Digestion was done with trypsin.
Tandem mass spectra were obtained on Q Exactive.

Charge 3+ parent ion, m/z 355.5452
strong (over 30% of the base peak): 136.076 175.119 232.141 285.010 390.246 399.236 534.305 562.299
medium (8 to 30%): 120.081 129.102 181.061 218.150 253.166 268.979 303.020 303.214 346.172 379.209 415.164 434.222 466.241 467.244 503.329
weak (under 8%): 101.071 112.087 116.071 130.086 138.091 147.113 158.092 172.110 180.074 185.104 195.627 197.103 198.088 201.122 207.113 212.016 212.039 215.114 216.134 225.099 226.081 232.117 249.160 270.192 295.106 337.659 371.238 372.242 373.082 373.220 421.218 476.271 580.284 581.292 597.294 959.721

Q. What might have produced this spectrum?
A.
- IREYISKR, very strong, 99%

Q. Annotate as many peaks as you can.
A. imm. R-NH3 = 112.087; imm. Y = 136.076; y1-NH3 = 158.092; y1 = 175.119; y3++ = 195.627; int(IS) = 201.122; int(SK) = 216.134; b2-NH3 = 253.166; b2 = 270.192; y2 = 303.214; a3 = 371.238; y3-NH3 = 373.220; y3 = 390.246; b3 = 399.236; y7++ = 476.271; y4 = 503.329; a4 = 534.305; b4 = 562.299

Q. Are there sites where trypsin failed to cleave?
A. Number missed: 2, directly after R2 and K7.

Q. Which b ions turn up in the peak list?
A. b2, b3 and b4.

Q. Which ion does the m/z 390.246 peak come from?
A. Peak at m/z 390.246, assigned y3: the last 3 residues (SKR), charge 1+.